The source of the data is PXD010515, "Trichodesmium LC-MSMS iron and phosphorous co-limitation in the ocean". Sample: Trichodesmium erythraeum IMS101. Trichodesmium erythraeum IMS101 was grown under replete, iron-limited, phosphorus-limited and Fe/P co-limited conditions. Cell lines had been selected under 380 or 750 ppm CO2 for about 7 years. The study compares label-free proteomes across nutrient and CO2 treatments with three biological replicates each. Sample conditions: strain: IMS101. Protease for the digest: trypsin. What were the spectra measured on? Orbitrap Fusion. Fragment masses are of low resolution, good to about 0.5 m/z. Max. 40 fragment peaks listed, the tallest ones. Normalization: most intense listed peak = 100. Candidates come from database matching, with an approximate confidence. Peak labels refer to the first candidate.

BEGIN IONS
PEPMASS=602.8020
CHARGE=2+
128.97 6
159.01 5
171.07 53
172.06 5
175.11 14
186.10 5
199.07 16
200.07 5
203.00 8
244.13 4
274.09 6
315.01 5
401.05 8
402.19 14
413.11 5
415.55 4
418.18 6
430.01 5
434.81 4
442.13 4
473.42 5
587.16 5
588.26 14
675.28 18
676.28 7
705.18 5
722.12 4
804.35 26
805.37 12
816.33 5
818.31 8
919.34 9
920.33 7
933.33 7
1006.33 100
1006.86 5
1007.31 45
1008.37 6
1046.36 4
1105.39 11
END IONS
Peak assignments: y1 at 175.11 | y2 at 274.09 | y3 at 402.19 | y4 at 588.26 | y5 at 675.28 | y6 at 804.35 | y7 at 919.34 | y8 at 1006.33 | y9 at 1105.39 | b2 at 199.07 | b4 at 401.05 | a2 at 171.07 | imm W at 159.01 | y5 isotope at 676.28 | y6 isotope at 805.37 | y7 isotope at 920.33
Sequence: VVSDESWQVR
Estimated confidence: 0.99
Could also be: n/a
Mods: none
Error: +0.9 ppm
Share of listed intensity explained: 66%
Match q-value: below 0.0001
Residues whose order the peaks leave open: none